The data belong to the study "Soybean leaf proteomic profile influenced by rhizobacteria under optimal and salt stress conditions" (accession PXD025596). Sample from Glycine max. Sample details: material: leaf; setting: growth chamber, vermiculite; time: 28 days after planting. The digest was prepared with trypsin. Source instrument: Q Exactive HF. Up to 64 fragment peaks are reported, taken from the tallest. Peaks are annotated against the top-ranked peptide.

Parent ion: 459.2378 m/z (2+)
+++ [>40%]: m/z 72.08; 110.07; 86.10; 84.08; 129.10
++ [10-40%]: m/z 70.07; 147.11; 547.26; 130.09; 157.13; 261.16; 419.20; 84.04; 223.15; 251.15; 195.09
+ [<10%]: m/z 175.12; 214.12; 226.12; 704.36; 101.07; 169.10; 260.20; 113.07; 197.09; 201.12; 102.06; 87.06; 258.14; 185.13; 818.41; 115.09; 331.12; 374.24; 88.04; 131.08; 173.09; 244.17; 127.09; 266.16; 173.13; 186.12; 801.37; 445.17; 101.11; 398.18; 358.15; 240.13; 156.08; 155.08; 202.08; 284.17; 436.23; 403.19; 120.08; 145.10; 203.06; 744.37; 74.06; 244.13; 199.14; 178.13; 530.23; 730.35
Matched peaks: 72.08 is imm. V, 86.10 is imm. L/I, 84.08 is imm. K-NH3, 129.10 is y1-H2O, 147.11 is y1, 130.09 is y1-NH3, 261.16 is y2, 84.04 is imm. Q-NH3, 214.12 is b2, 704.36 is y6, 101.07 is imm. Q, 197.09 is b2-NH3, 87.06 is imm. N, 331.12 is int SDQ, 374.24 is y3, 88.04 is imm. D, 186.12 is a2, 801.37 is y7-NH3, 445.17 is int NSDQ, 101.11 is imm. K, 244.13 is y2-NH3
Leading candidate: VNSDQINK 0.99
Modifications: none
Precursor mass error: -0.4 ppm
Share of listed intensity explained: 53%
Backbone bonds with an ion: 4 of 7
Neutral mass: 916.461 Da